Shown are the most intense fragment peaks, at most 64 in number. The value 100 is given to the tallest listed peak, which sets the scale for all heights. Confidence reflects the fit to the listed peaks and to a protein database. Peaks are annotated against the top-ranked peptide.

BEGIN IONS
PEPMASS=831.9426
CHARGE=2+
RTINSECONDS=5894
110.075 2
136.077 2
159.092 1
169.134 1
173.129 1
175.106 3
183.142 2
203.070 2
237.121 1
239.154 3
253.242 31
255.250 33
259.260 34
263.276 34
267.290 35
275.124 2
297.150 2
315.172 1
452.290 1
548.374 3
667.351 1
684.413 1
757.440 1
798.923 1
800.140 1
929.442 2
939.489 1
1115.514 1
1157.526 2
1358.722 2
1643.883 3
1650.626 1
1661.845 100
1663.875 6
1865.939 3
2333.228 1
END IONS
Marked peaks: 136.077 -> immonium Y, 159.092 -> immonium W, 548.374 -> y2, 929.442 -> b6, 1115.514 -> b7
Putative peptide: (+304.21)-GMYGSEWPK(+304.21), fairly high, 90%
Modifications: a TMTpro tag on the N-terminus and a TMTpro tag on K9
Chemical formula: C64[13C]14H117N13[15N]4O20S
Share of listed intensity explained: 3%
Backbone bonds with an ion: 2 of 8
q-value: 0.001
Order not fixed by the main ion series: G1-E6, P8-K9

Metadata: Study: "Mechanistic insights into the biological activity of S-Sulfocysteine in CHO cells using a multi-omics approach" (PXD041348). The biological material was derived from Cricetulus griseus. Enzymatic digestion was performed using trypsin. Recorded on timsTOF Pro.